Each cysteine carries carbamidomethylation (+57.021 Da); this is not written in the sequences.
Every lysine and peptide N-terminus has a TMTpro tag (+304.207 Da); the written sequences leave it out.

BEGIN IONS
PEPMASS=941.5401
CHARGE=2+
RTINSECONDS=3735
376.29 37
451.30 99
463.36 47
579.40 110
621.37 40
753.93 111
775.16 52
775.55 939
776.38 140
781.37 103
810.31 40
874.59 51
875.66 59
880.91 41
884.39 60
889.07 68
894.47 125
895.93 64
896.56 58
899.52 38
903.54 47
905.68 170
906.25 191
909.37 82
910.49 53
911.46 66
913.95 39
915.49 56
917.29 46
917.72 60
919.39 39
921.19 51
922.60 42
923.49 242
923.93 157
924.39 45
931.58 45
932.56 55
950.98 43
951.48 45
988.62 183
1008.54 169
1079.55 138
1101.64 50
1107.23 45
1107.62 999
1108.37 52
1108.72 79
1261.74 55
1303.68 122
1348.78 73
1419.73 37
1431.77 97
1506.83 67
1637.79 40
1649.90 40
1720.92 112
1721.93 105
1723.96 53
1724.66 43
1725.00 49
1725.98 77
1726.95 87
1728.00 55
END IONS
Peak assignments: {"376.29": "b1", "451.30": "y1", "463.36": "b2", "579.40": "y2", "621.37": "b4", "753.93": "y12++", "775.55": "y4", "776.38": "y4 M+1", "781.37": "b5", "874.59": "y5", "894.47": "b6", "923.49": "a7", "931.58": "y6", "932.56": "precursor-H2O++", "951.48": "b7", "988.62": "y7", "1008.54": "b8", "1079.55": "a9", "1101.64": "y8", "1107.62": "b9", "1261.74": "y9", "1303.68": "b11", "1348.78": "y10", "1419.73": "y11", "1431.77": "b12", "1506.83": "y12"}
Likeliest peptide: ASASCLGGVPVQK 99%
Modified residues: only the fixed ones | Intensity explained: 63% | Bond coverage: 11 of 12 | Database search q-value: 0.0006 | Source protein: Secreted subtilisin-like protease (KY5_1732, A0A291Q4P7) | Organism: Streptomyces formicae | Measured neutral mass: 1881.066 Da

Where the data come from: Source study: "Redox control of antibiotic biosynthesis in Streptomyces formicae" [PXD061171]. The sample is from Streptomyces formicae. Sample conditions: material: whole-cell biomass; medium: SFM agar; time: 5 days growth. Enzyme used for proteolysis: trypsin. Precursors were fragmented using CID; instrument: Orbitrap Eclipse. Expect fragment mass errors of up to 0.5 m/z.